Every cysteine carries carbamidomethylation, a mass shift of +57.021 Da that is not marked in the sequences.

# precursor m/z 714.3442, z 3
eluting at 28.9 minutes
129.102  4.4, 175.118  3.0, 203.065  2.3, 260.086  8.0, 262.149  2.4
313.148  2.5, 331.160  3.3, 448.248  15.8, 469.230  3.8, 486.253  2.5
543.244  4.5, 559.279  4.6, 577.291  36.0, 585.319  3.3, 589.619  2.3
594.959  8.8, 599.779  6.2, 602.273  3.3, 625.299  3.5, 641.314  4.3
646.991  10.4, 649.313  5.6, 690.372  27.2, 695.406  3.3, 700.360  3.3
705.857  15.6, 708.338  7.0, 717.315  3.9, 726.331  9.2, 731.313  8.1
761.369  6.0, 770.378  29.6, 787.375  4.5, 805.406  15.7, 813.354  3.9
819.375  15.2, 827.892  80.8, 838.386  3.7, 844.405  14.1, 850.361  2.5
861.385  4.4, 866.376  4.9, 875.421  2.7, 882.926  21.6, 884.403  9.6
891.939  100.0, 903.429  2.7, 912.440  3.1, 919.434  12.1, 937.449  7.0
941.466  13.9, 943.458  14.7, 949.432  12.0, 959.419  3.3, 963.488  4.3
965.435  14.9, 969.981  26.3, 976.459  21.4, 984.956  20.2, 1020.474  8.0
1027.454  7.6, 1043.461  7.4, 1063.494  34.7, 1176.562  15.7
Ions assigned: none made
Candidate peptides: no peptide assigned
Precursor neutral mass: 2140.011 Da

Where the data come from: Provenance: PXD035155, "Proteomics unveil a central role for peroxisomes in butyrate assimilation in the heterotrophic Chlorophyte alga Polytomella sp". This sample is of Polytomella sp. SAG 198.80 origin. Digestion enzyme: trypsin. Acquired on Q Exactive HF.